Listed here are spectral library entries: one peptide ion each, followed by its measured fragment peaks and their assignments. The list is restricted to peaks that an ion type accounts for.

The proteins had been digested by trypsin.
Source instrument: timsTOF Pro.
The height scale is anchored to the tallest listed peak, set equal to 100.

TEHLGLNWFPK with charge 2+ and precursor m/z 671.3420
[
1111.584;24 y9
975.540;25 y8 M+1
974.536;21 y8
861.454;100 y7
804.427;15 y6
765.381;35 b7
662.333;28 precursor-H2O(2+)
651.332;12 b6
556.806;58 y9(2+) M+1
556.302;52 y9(2+)
538.247;16 b5
481.235;40 b4
391.237;18 y3
368.154;64 b3
350.145;12 b3-H2O
]
Reliability: 0.99